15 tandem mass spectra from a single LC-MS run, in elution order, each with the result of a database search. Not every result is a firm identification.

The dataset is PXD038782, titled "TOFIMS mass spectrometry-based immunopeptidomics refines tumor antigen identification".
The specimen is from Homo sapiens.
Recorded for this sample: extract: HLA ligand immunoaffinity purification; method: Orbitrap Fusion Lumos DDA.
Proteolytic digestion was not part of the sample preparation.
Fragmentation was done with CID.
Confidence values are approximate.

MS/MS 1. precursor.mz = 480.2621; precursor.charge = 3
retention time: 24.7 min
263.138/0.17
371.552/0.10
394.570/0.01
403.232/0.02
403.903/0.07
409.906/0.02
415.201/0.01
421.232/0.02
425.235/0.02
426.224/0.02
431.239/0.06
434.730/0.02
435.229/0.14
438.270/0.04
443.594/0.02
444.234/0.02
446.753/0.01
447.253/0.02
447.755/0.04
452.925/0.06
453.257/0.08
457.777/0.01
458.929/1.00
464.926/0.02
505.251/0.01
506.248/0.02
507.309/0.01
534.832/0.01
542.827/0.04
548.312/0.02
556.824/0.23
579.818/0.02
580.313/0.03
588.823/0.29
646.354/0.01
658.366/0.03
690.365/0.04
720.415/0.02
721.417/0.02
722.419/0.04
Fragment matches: 458.93 is precursor-CH4SO^3, 588.82 is b10^2, 263.14 is y2, 438.27 is b7^2, 580.31 is b10-NH3^2, 579.82 is b10-H2O^2, 506.25 is y9-H2O^2, 457.78 is b8-H2O^2, 415.20 is y7^2
Best candidate: RPRLSHKGPM[+15.9949]PF
Posterior probability: 90%
Mass error: -1.3 ppm; Neutral mass: 1437.764 Da

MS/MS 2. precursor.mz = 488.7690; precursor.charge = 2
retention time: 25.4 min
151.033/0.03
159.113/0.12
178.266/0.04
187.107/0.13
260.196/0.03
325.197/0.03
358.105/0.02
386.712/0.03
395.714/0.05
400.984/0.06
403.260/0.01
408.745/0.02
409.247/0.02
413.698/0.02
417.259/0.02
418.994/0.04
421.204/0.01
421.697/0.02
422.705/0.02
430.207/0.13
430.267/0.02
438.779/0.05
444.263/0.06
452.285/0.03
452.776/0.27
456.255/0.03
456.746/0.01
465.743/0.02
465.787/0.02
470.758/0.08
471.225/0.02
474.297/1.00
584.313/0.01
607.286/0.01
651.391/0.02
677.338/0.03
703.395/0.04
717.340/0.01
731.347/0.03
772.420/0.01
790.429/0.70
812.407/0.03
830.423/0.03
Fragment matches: 790.43 is y7, 187.11 is b2, 159.11 is a2, 395.71 is y7^2, 703.40 is y6, 830.42 is b8, 386.71 is y7-H2O^2, 812.41 is b8-H2O, 260.20 is y2, 772.42 is y7-H2O, 717.34 is b7
Best candidate: SVSSEQVLK
Posterior probability: 95%
Mass error: -0.2 ppm; Neutral mass: 975.523 Da

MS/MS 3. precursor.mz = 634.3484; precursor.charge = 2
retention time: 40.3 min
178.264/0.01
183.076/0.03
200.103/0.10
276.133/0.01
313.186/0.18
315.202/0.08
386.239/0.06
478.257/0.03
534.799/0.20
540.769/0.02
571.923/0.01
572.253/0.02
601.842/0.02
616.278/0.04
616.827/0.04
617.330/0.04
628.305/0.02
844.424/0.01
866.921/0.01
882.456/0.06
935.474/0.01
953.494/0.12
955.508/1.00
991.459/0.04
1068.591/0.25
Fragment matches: 955.51 is y9, 1068.59 is y10, 534.80 is y10^2, 313.19 is b3, 953.49 is b9, 200.10 is b2, 315.20 is y3, 386.24 is y4, 882.46 is b8, 478.26 is y9^2, 183.08 is b2-NH3, 935.47 is b9-H2O
Best candidate: AQLPETEIAPAK
Posterior probability: 90%
Mass error: +0.2 ppm; Neutral mass: 1266.682 Da

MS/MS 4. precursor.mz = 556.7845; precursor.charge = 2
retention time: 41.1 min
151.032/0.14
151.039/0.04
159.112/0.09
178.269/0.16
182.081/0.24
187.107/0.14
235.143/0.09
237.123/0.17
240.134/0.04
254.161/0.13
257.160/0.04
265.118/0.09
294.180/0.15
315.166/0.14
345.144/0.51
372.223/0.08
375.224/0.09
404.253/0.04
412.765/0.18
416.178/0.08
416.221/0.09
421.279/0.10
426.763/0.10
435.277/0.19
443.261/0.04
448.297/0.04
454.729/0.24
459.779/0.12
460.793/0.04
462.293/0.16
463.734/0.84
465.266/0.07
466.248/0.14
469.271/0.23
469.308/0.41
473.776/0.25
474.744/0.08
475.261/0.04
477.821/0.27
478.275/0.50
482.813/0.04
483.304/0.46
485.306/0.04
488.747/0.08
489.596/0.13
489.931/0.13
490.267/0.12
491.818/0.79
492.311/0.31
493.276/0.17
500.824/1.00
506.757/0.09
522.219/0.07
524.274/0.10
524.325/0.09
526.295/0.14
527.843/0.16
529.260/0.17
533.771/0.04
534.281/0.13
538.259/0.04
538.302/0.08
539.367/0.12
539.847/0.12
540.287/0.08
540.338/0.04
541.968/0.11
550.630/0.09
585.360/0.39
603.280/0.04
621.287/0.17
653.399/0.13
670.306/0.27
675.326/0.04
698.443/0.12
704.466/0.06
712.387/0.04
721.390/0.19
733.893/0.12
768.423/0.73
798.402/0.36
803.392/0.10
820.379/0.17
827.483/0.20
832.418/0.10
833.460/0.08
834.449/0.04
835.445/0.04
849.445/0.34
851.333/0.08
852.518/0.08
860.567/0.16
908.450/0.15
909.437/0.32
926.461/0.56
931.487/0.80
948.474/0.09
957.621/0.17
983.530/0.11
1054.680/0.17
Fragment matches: 463.73 is y7^2, 931.49 is b8, 768.42 is b7, 926.46 is y7, 345.14 is y2, 798.40 is y6, 909.44 is y7-NH3, 670.31 is y5, 182.08 is y1, 454.73 is y7-H2O^2, 908.45 is y7-H2O, 315.17 is b3, 187.11 is b2, 466.25 is b8^2, 653.40 is b6, 159.11 is a2, 443.26 is b4
Best candidate: SVQKPLDYY
Posterior probability: 99%
Mass error: -0.5 ppm; Neutral mass: 1111.554 Da

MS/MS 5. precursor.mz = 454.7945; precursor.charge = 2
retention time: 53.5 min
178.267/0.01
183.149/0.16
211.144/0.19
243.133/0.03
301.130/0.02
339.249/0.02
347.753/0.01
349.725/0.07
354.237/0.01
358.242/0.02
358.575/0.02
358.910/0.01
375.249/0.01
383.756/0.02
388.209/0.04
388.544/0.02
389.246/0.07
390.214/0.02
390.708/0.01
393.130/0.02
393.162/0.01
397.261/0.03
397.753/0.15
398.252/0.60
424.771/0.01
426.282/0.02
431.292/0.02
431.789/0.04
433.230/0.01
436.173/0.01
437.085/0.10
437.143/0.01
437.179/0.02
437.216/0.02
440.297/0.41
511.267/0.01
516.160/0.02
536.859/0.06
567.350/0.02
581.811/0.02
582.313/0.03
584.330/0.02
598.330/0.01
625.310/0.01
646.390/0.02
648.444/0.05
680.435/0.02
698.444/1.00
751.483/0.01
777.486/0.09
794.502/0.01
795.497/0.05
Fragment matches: 698.44 is y6, 398.25 is y7^2, 211.14 is b2, 183.15 is a2, 777.49 is b7, 389.25 is b7^2, 349.73 is y6^2, 795.50 is y7, 648.44 is b6, 243.13 is y2-H2O, 567.35 is y5-H2O, 680.44 is y6-H2O
Best candidate: LPIKPVEI
Posterior probability: 70%
Not ruled out: LPPKVLEL (confidence 10%)
More than one peptide fits the precursor and some of the fragments.
Neutral mass: 907.574 Da

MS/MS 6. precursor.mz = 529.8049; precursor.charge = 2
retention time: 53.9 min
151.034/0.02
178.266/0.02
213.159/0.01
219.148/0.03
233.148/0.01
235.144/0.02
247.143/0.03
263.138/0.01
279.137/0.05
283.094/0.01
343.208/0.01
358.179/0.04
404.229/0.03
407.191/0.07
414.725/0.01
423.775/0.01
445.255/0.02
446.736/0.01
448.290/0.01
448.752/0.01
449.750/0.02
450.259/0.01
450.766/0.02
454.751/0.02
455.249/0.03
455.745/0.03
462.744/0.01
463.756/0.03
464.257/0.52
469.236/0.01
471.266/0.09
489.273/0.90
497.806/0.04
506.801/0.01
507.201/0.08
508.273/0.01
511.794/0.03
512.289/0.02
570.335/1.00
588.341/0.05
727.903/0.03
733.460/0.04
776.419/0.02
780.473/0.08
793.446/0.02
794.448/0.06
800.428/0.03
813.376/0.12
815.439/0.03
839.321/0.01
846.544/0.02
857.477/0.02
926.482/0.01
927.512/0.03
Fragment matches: 570.34 is b5, 489.27 is y4, 464.26 is b8^2, 471.27 is b4, 780.47 is b7, 588.34 is y5, 279.14 is y2, 358.18 is PLM[+15.9949] internal, 497.81 is precursor-CH4SO^2, 455.75 is b8-NH3^2, 455.25 is b8-H2O^2, 927.51 is b8, 343.21 is b3
Best candidate: RSVQVPLM[+15.9949]L
Posterior probability: 99%
Mass error: -0.1 ppm; Neutral mass: 1057.595 Da

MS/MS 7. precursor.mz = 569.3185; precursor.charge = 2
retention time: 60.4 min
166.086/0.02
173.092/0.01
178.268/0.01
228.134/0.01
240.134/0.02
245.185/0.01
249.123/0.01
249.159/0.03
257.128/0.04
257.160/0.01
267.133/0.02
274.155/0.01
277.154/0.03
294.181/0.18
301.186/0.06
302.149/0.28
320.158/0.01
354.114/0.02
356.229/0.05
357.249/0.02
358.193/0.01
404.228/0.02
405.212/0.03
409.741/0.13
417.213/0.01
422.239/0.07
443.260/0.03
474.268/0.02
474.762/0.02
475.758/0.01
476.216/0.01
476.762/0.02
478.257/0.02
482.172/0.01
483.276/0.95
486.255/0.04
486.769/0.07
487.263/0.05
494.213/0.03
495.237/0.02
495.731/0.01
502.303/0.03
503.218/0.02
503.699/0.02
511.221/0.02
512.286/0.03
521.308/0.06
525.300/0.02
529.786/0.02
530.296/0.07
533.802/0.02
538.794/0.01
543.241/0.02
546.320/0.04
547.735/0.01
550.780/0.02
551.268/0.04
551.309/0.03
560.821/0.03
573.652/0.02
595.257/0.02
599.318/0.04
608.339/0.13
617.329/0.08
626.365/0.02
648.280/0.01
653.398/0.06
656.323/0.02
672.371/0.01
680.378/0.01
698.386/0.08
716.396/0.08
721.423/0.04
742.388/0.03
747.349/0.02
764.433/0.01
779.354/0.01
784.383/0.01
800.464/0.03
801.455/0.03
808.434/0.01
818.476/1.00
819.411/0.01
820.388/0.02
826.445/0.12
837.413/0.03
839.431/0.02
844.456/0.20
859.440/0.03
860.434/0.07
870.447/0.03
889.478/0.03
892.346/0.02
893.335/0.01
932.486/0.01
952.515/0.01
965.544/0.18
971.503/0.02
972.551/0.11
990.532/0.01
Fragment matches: 818.48 is y7, 483.28 is y8^2, 302.15 is b3-H2O, 844.46 is b8, 965.54 is y8, 294.18 is y2, 608.34 is y5, 409.74 is y7^2, 826.45 is b8-H2O, 972.55 is b9, 617.33 is b6, 698.39 is b7-H2O, 716.40 is b7, 530.30 is b5, 422.24 is y3, 521.31 is y4, 653.40 is PLSVQK internal, 356.23 is VQK internal, 721.42 is y6, 599.32 is b6-H2O, 801.46 is y7-NH3, 277.15 is y2-NH3, 443.26 is SVQK internal, 502.30 is a5, 800.46 is y7-H2O, 512.29 is b5-H2O, 405.21 is y3-NH3, 166.09 is y1, 404.23 is y3-H2O, 474.76 is y8-NH3^2, 533.80 is y9^2, 474.27 is y8-H2O^2, 525.30 is PLSVQ internal, 417.21 is b4, 257.16 is QK internal, 249.12 is TF internal, 320.16 is b3, 173.09 is b2, 228.13 is VQ internal
Best candidate: ATFPLSVQKF
Posterior probability: 99%
Mass error: -0.5 ppm; Neutral mass: 1136.622 Da

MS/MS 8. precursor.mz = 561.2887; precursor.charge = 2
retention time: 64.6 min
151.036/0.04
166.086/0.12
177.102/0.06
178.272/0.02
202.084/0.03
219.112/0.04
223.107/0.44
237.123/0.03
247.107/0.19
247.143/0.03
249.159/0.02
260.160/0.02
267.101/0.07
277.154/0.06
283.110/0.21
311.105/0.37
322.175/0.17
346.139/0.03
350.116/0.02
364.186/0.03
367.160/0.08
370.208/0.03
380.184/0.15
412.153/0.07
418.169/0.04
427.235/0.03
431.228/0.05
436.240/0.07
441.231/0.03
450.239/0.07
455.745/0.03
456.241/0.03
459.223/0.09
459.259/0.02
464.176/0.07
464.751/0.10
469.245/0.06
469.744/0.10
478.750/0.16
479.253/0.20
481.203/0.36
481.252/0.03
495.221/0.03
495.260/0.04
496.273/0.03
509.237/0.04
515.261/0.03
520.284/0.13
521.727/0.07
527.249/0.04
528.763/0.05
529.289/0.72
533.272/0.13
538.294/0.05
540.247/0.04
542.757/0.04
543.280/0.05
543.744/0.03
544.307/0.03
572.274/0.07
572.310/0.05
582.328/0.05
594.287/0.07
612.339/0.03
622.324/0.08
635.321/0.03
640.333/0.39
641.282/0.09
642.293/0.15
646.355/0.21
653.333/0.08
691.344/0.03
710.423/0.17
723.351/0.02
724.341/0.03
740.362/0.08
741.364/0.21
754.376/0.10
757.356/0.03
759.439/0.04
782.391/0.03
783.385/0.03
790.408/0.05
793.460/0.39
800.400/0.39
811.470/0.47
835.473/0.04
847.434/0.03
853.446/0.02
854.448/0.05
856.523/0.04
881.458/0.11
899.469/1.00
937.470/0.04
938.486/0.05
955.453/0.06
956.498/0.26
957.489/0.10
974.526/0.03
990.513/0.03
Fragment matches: 899.47 is b7, 529.29 is precursor-CH4SO^2, 811.47 is y7, 223.11 is y2, 800.40 is b6, 793.46 is y7-H2O, 311.11 is b2, 956.50 is b8, 283.11 is a2, 479.25 is y8-NH3^2, 247.11 is b2-CH4SO, 710.42 is y6, 322.18 is y3, 478.75 is b8^2, 166.09 is y1, 881.46 is b7-H2O, 469.74 is b8-H2O^2, 653.33 is b5, 450.24 is b7^2, 412.15 is b3, 469.25 is y4, 938.49 is b8-H2O, 582.33 is y5, 835.47 is b7-CH4SO, 540.25 is b4, 974.53 is y8, 635.32 is b5-H2O, 782.39 is b6-H2O, 247.14 is FV internal, 441.23 is b7-H2O^2
Best candidate: M[+15.9949]YTKLFVGF
Posterior probability: 99%
Mass error: +0.1 ppm; Neutral mass: 1120.563 Da
Another precursor seems to contribute: SYINYVITM[+15.9949], charge 2, m/z 560.27; its peaks: 267.10 is y2, 364.19 is b3, 380.18 is y3, 740.36 is b6, 853.45 is b7

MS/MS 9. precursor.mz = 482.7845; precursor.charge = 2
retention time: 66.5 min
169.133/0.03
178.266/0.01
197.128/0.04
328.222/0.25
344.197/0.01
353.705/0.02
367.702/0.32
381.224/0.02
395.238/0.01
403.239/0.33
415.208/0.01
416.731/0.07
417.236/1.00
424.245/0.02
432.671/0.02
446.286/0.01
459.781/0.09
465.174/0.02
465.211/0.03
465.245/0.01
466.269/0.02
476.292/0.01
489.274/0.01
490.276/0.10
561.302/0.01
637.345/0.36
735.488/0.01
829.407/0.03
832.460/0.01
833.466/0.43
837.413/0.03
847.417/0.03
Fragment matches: 417.24 is b7^2, 833.47 is b7, 637.35 is b5, 367.70 is b6^2, 328.22 is y3, 490.28 is b4, 197.13 is PV internal, 169.13 is PV-CO internal, 344.20 is FPV internal
Best candidate: YRGIFPVL
Posterior probability: 95%
Mass error: +0.3 ppm; Neutral mass: 963.554 Da

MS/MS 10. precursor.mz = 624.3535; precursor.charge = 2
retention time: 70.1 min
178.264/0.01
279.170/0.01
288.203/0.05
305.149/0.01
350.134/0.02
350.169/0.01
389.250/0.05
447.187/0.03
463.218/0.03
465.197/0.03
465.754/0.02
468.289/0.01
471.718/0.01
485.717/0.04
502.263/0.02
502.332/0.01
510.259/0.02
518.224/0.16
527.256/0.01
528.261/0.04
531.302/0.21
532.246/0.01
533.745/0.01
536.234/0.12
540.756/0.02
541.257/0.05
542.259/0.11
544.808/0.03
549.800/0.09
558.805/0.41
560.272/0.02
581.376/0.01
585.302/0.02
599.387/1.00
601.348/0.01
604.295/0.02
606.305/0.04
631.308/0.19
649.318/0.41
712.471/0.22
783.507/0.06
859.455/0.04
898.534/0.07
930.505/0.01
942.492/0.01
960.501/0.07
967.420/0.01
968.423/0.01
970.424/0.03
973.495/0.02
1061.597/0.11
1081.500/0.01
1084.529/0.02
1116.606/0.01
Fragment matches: 599.39 is y5, 558.81 is b10^2, 649.32 is b6, 712.47 is y6, 531.30 is y9^2, 631.31 is b6-H2O, 518.22 is b5-H2O, 536.23 is b5, 1061.60 is y9, 549.80 is b10-H2O^2, 898.53 is y8, 960.50 is b9, 783.51 is y7, 389.25 is y3, 288.20 is y2, 859.46 is b8, 465.20 is b4, 463.22 is YDAL internal, 447.19 is b4-H2O, 350.13 is YDA internal, 350.17 is b3, 581.38 is y5-H2O, 468.29 is PLTR internal, 1116.61 is b10, 942.49 is b9-H2O, 502.33 is y4
Best candidate: SVYDALPLTRL
Posterior probability: 99%
Mass error: +0.2 ppm; Neutral mass: 1246.692 Da

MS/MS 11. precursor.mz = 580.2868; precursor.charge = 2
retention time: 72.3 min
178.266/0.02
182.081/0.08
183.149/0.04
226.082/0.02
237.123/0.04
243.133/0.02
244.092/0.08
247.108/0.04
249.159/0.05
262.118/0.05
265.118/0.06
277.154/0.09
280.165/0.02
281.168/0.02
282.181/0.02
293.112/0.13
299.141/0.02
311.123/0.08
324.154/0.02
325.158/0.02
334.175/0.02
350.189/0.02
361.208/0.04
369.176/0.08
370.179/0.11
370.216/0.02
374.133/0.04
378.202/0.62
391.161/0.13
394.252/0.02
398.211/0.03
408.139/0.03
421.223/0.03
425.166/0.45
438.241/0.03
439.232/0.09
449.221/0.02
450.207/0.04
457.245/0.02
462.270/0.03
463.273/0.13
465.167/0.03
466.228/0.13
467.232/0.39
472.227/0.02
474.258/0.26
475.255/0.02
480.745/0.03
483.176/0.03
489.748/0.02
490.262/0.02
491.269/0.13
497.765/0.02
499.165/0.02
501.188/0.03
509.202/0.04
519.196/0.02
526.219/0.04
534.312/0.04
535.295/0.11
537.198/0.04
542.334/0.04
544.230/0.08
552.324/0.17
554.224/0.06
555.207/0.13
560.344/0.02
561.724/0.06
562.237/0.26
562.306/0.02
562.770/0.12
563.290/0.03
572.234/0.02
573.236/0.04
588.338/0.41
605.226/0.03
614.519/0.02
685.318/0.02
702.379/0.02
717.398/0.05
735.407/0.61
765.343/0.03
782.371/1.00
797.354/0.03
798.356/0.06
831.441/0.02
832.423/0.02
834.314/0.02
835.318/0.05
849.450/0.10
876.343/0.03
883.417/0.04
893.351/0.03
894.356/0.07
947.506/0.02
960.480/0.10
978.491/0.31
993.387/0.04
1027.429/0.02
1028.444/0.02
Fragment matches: 782.37 is y6, 378.20 is b3, 735.41 is b6, 425.17 is y3, 588.34 is b5, 978.49 is b8, 293.11 is y2-H2O, 391.16 is FNE internal, 555.21 is y4-NH3, 960.48 is b8-H2O, 849.45 is b7, 277.15 is b2, 182.08 is y1, 311.12 is y2, 244.09 is NE internal, 265.12 is YT internal, 554.22 is y4-H2O, 249.16 is a2, 717.40 is b6-H2O, 262.12 is FN internal, 237.12 is YT-CO internal, 247.11 is YT-H2O internal, 883.42 is y7, 765.34 is y6-NH3, 408.14 is y3-NH3, 831.44 is b7-H2O, 572.23 is y4, 457.25 is b4-H2O, 226.08 is NE-H2O internal, 560.34 is a5, 685.32 is y5, 475.26 is b4, 832.42 is b7-NH3
Best candidate: IYTPIFNEY
Posterior probability: 99%
Mass error: -0.6 ppm; Neutral mass: 1158.559 Da

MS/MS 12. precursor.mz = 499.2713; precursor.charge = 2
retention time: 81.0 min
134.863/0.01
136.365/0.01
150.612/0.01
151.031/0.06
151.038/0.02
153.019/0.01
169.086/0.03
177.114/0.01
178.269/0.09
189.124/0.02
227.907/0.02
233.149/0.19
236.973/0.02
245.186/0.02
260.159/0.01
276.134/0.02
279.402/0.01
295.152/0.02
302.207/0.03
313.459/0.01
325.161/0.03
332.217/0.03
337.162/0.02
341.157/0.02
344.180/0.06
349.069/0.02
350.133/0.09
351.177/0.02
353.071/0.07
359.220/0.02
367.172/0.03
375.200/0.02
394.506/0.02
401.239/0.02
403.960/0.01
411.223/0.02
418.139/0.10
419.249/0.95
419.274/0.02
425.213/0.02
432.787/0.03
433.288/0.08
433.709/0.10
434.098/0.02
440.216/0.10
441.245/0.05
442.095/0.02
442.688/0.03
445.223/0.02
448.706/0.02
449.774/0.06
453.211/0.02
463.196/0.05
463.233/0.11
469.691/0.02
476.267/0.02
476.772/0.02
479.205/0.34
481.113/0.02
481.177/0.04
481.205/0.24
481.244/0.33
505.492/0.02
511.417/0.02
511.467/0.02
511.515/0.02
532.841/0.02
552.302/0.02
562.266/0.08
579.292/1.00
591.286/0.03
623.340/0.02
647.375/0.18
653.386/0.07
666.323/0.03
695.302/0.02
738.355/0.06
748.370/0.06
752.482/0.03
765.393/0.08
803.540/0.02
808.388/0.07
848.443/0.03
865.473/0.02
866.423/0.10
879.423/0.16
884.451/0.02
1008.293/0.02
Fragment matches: 579.29 is b5, 419.25 is y4, 233.15 is y2, 765.39 is b7, 562.27 is b5-NH3, 748.37 is b7-NH3, 666.32 is b6, 332.22 is y3, 623.34 is y6, 375.20 is b3, 884.45 is y8, 401.24 is y4-H2O
Best candidate: IFNGFSVTL
Posterior probability: 99%
Mass error: +0.0 ppm; Neutral mass: 996.528 Da
Another precursor seems to contribute: DAYPTFLAV, charge 2, m/z 498.76; its peaks: 189.12 is y2, 302.21 is y3, 350.13 is b3, 647.38 is y6, 695.30 is b6, 808.39 is b7, 879.42 is b8

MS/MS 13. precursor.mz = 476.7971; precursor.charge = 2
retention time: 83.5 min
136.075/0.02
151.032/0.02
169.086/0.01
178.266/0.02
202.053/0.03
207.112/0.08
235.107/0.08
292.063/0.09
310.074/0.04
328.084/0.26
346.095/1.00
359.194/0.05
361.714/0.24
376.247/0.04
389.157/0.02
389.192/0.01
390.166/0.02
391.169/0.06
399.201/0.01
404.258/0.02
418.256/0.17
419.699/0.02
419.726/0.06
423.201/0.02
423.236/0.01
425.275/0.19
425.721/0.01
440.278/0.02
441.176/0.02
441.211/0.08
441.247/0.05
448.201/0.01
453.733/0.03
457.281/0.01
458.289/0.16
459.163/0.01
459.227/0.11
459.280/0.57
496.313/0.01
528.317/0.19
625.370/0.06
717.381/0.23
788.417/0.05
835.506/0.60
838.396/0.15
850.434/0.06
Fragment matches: 835.51 is b8, 528.32 is b5, 425.28 is y4, 625.37 is b6, 496.31 is y5, 457.28 is b4
Best candidate: IPFVAPPLV
Posterior probability: 99%
Mass error: +0.3 ppm; Neutral mass: 951.580 Da

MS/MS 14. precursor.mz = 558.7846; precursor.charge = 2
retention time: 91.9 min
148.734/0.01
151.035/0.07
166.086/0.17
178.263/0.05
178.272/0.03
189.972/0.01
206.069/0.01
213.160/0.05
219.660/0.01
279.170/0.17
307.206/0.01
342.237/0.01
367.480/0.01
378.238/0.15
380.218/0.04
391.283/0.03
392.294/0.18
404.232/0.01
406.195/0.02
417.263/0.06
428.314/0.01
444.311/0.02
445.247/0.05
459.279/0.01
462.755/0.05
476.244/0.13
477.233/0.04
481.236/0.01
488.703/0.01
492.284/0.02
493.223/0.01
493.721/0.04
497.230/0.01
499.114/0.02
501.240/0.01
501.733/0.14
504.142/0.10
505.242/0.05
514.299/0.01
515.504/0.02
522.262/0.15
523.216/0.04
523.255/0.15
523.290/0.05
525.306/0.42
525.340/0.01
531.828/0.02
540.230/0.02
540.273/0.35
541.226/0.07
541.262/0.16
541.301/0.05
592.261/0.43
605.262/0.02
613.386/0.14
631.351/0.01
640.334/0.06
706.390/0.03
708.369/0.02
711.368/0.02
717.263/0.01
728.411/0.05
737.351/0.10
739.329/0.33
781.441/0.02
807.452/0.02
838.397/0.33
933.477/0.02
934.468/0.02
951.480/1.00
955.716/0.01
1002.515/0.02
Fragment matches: 951.48 is b8, 592.26 is b5, 525.31 is y4, 838.40 is b7, 739.33 is b6, 279.17 is y2, 166.09 is y1, 378.24 is y3, 640.33 is y5, 213.16 is VL internal, 477.23 is b4, 406.20 is b3, 933.48 is b8-H2O, 711.37 is y6
Best candidate: LYEADFVLF
Posterior probability: 99%
Mass error: +0.7 ppm; Neutral mass: 1115.555 Da

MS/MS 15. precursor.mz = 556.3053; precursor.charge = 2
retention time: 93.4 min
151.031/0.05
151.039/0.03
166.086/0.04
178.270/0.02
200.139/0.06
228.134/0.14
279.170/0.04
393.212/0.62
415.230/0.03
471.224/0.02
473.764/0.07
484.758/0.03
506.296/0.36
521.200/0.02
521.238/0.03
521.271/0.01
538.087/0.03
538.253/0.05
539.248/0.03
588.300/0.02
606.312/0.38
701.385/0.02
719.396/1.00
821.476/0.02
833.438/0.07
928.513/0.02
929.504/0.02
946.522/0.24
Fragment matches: 719.40 is b6, 393.21 is y3, 606.31 is b5, 506.30 is y4, 946.52 is b8, 228.13 is IN internal, 833.44 is b7, 200.14 is IN-CO internal, 166.09 is y1, 279.17 is y2, 928.51 is b8-H2O, 929.50 is b8-NH3, 588.30 is b5-H2O, 701.39 is b6-H2O
Best candidate: LYTDIINIF
Posterior probability: 99%
Mass error: -0.1 ppm; Neutral mass: 1110.596 Da